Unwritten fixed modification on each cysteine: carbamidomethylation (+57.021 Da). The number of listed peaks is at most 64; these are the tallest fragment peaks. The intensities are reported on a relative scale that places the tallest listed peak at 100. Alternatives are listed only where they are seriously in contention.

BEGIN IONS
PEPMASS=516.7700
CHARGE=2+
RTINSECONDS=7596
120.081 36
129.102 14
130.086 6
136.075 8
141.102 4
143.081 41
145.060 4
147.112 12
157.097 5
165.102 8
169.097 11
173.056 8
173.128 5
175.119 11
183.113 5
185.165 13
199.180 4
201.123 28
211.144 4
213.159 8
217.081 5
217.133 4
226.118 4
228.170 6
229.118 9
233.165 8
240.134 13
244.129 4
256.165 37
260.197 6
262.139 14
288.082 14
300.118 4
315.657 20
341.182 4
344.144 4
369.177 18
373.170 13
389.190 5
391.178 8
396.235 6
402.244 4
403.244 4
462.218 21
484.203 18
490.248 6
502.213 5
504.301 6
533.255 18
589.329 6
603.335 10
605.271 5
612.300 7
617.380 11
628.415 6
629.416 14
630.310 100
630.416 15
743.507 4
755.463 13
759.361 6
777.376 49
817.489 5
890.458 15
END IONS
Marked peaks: 147.112 y1, 262.139 y2, 391.178 y3, 462.218 y4, 533.255 y5, 630.310 y6, 315.657 y6++, 777.376 y7, 389.190 y7++, 890.458 y8, 143.081 b1, 256.165 b2, 129.102 y1-H2O, 130.086 y1-NH3, 244.129 y2-H2O, 373.170 y3-H2O, 612.300 y6-H2O, 759.361 y7-H2O, 228.170 a2, 141.102 internal PA-CO, 169.097 internal PA, 240.134 internal PAA, 369.177 internal PAAE, 484.203 internal PAAED, 120.081 Imm-F
Best candidate: [Carbamyl]-VIFPAAEDK (99%)
Modified residues: carbamylation on the N-terminus
Chemical formula: C47H73N11O15
Calculated monoisotopic mass: 1031.5288 Da
Backbone bonds with an ion: 8 of 8
Protein match: Vigilin (HDLBP, Q00341)
Organism: Homo sapiens
Residues the ladder does not order: none

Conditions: Source organism: Homo sapiens. Sample conditions: run type: fraction series; strain: HEK293; material: cells; dose: 250 µg peptide; fraction: 01. Digestion of the proteins employed trypsin. The spectra were recorded with HCD fragmentation.